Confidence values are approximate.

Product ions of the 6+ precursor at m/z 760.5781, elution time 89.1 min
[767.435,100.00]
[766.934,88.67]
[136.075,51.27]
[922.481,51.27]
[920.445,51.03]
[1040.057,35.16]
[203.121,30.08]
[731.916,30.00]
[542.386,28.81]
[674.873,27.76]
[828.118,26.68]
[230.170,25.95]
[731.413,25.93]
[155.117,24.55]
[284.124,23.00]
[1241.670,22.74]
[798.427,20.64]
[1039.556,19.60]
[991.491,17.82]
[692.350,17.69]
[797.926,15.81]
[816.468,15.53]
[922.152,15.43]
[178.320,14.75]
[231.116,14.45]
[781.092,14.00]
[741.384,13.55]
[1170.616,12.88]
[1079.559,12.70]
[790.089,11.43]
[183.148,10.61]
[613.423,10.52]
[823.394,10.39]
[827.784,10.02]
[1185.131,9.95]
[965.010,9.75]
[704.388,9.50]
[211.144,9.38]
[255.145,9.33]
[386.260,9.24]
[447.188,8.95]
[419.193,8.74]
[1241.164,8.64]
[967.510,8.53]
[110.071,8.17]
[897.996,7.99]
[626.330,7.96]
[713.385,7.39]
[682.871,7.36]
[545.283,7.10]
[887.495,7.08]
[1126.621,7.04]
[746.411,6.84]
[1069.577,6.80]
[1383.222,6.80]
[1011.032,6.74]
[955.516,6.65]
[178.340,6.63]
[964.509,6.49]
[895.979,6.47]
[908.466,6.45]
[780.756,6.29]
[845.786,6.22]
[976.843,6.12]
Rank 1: VMIGENVDEK[+229.1629]HLPTLDHPIIPADYVAIK[+229.1629]APMFSWPR (99%)
Modifications: a TMT 6/10/11-plex tag on K10 and a TMT 6/10/11-plex tag on K28
Theoretical neutral mass: 4557.4322 Da
Precursor error: -1.6 ppm
From protein: Carbamoyl-phosphate synthase [ammonia], mitochondrial (CPS1, P31327)
Observed mass: 4557.425 Da
Order not fixed by the main ion series: V1-M2, I3-H11, P13-D16, P18-I19, P21-A22, K28-A29, S33-R36
Interpreted peaks: 767.435 [y11++ isotope]; 766.934 [y11++]; 136.075 [Imm-Y]; 920.445 [y7+]; 1040.057 [y16++ isotope]; 203.121 [a2+]; 731.916 [y10++ isotope]; 542.386 [internal AIK[+229.1629]]; 674.873 [y9++]; 828.118 [b20+++ isotope]; 230.170 [cleaved tag]; 731.413 [y10++]; 284.124 [internal PAD]; 1241.670 [b20++ isotope]; 798.427 [b12++ isotope]; 1039.556 [y16++]; 692.350 [y5+]; 797.926 [b12++]; 816.468 [y12++]; 922.152 [b23+++]; 231.116 [b2+]; 741.384 [b11++]; 1079.559 [b17++]; 790.089 [b19+++]; 183.148 [internal LP-CO]; 613.423 [internal AIK[+229.1629]A]; 823.394 [y6+]; 827.784 [b20+++]; 211.144 [internal LP]; 255.145 [y2-NH3+]; 447.188 [internal PADY]; 1241.164 [b20++]; 110.071 [Imm-H]; 897.996 [y13++]; 545.283 [y4+]; 1011.032 [b16++]; 955.516 [y14++]

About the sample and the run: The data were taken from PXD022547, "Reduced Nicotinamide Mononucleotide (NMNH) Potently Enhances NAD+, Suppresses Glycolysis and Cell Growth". This sample is of Homo sapiens origin. Experimental condition: material: cultured cells. Digestion was done with trypsin. Instrument used: Orbitrap Fusion Lumos. Fragmentation used: HCD.